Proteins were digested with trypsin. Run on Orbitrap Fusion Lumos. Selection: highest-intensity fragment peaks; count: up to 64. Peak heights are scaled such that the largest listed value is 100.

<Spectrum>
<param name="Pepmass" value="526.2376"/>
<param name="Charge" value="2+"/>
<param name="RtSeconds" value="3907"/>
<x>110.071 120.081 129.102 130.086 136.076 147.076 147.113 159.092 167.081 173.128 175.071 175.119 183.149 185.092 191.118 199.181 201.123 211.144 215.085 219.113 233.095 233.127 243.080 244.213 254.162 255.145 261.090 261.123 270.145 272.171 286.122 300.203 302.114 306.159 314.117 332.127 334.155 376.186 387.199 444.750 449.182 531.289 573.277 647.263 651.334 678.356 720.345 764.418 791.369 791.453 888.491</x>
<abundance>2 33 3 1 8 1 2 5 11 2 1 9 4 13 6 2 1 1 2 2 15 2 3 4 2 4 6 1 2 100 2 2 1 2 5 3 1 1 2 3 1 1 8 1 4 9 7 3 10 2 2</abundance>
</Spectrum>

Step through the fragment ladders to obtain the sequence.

The precursor is at m/z 526.2376, its charge is 2+, and its neutral mass is 1050.461 Da.

y-ion series, C-terminus onward, starting at 19.018 (water plus a proton):
y1 175.119: +156.101 = R
y2 272.171: +97.052 = P
y3 387.199: +115.028 = D
y4 573.277: +186.078 = W
y5 720.345: +147.068 = F
Spacing between the final y ion and MH+: 331.12 = a stretch that the mass alone does not identify

b ladder, starting at 1.007 for a proton, read from the N-terminus:
b2 261.090: +260.083 = a gap that may be E + M (this step gives no order)
b3 332.127: +71.037 = A

These steps get as far as <gap 260.083>AFWDPR, leaving the gaps open.

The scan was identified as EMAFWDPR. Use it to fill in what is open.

The gap of 260.083 is EM, calculated 260.083.
Calculated mass 1050.459 Da; observed 1050.461 Da.

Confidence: confident
Ion assignments: 175.12 is y1+, 272.17 is y2+, 387.20 is y3+, 573.28 is y4+, 720.35 is y5+, 261.09 is b2+, 332.13 is b3+, 254.16 is y2-H2O+, 255.15 is y2-NH3+, 243.08 is b2-H2O+, 314.12 is b3-H2O+, 647.26 is b5-H2O+, 233.10 is a2+, 191.12 is int AF-CO, 219.11 is int AF, 302.11 is int WD, 306.16 is int FW-CO, 334.16 is int FW, 449.18 is int FWD, 120.08 is imm. F, 159.09 is imm. W